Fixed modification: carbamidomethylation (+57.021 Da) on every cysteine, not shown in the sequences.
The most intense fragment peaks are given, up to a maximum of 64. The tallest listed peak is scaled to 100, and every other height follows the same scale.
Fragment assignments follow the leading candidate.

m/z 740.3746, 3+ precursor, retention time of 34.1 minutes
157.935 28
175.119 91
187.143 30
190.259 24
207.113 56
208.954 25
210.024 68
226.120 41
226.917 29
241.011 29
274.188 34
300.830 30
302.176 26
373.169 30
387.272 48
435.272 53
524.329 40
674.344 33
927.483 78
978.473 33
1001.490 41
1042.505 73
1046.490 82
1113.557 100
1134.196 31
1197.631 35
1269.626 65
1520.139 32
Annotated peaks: 175.119 [y1], 274.188 [y2], 387.272 [y3], 524.329 [y4], 927.483 [y8], 1042.505 [y9], 1113.557 [y10], 1269.626 [y12], 373.169 [b3], 674.344 [b6], 226.120 [b2-H2O]
Best hit: DKESLTLYGVADGNTMHLVR
Confidence: firm, 99%
Other candidates: none close
Chemical formula: C95H155N27O32S; Bonds covered: 10 of 19; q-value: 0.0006; Measured neutral mass: 2218.102 Da

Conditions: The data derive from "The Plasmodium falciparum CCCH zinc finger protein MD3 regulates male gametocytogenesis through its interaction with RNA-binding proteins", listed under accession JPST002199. Sample details: organism: Plasmodium falciparum. The peptides come from proteins digested with trypsin. The method of fragmentation was HCD.